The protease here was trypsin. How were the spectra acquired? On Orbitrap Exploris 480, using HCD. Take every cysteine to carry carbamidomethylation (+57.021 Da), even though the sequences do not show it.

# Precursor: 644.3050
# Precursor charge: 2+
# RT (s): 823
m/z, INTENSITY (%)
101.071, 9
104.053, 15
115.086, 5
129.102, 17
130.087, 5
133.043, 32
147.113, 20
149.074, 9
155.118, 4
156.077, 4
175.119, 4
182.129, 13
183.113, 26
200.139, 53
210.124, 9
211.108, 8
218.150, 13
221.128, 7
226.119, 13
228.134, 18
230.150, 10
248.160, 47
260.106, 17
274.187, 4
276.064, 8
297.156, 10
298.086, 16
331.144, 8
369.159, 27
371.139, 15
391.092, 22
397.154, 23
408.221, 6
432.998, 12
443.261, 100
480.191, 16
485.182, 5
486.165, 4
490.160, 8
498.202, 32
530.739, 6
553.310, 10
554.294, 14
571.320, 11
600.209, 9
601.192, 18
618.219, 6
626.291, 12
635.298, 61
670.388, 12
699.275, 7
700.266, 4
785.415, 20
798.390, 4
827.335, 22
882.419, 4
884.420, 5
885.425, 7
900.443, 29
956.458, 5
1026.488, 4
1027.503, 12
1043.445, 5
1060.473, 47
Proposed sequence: QVCDDVQPQAK
Confidence in the match: firm
PTMs: only the fixed ones
Precursor mass error: +2.3 ppm
Backbone bonds with an ion: 8 of 10
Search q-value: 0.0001
Taxon: Streptomyces albidoflavus
Precursor neutral mass: 1286.595 Da
Residues whose order the peaks leave open: Q1-V2, P8-Q9
Labelled peaks:
101.071  a1
129.102  y1-H2O
130.087  y1-NH3
133.043  imm. C(cam)
147.113  y1
200.139  a2
210.124  b2-H2O
211.108  b2-NH3
218.150  y2
226.119  int. QP
228.134  b2
260.106  int. VC
276.064  int. CD
297.156  int. PQA
371.139  b3-NH3
391.092  int. CDD
443.261  y4
485.182  b4-H2O
486.165  b4-NH3
490.160  int. VCDD
530.739  y9 2+
554.294  y5-NH3
571.320  y5
600.209  b5-H2O
601.192  b5-NH3
618.219  b5
635.298  p-H2O 2+
670.388  y6
699.275  b6-H2O
700.266  b6-NH3
785.415  y7
827.335  b7-H2O
900.443  y8
1043.445  y9-NH3
1060.473  y9